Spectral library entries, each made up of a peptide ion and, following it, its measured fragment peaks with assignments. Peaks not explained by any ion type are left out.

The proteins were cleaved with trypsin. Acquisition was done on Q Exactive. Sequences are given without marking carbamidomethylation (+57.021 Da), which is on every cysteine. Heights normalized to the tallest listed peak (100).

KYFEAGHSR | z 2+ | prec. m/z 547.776
110.072; 11 "Imm-H"
112.088; 6 "Imm-R-17"
120.081; 14 "Imm-F"
136.076; 29 "Imm-Y"
175.120; 39 "y1"
527.270; 51 "y5"
656.308; 25 "y6"
803.379; 100 "y7"
966.436; 68 "y8"
Probability: 0.99

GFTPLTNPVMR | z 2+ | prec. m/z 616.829
120.081; 91 "Imm-F"
175.120; 39 "y1"
177.103; 76 "a2"
183.150; 51 "internal-PL-28"
187.145; 15 "internal-LT-28"
197.128; 17 "internal-PV"
205.097; 40 "b2"
211.145; 26 "internal-PL"
215.139; 13 "internal-LT"
294.182; 16 "internal-TPL-18"
312.192; 11 "internal-TPL"
485.255; 14 "y4-17"
502.284; 34 "y4"
717.373; 100 "y6"
830.458; 39 "y7"
Probability: 0.99

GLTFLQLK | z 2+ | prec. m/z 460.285
101.071; 10 "Imm-Q"
120.081; 35 "Imm-F"
129.102; 19 "y1-18"
130.086; 14 "y1-17"
143.118; 100 "a2"
147.113; 19 "y1"
171.113; 17 "b2"
221.129; 35 "internal-TF-28"
231.114; 6 "internal-TF-18"
233.165; 7 "internal-FL-28"
242.150; 25 "internal-LQ"
242.186; 4 "y2-18"
249.124; 32 "internal-TF"
260.197; 24 "y2"
261.160; 3 "internal-FL"
272.161; 3 "b3"
344.197; 3 "internal-LTF-18"
362.207; 7 "internal-LTF"
370.245; 9 "y3-18"
371.228; 19 "y3-17"
388.254; 8 "y3"
389.218; 10 "internal-FLQ"
490.263; 5 "internal-TFLQ"
501.340; 28 "y4"
648.409; 16 "y5"
749.461; 20 "y6"
Probability: 0.99

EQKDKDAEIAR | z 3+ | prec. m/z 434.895
101.072; 9 "Imm-Q"
102.056; 50 "a1"
158.093; 20 "y1-17"
159.077; 11 "internal-DA-28"
175.119; 100 "y1"
187.072; 6 "internal-DA"
229.130; 17 "y2-17"
240.099; 16 "b2-18"
244.131; 10 "internal-KD"
246.156; 67 "y2"
316.114; 6 "internal-DAE"
359.241; 84 "y3"
363.676; 14 "b6-18^2"
470.275; 19 "y4-18"
483.219; 14 "b4-18"
488.285; 60 "y4"
559.325; 64 "y5"
674.348; 58 "y6"
802.433; 12 "y7"
917.459; 20 "y8"
Probability: 0.99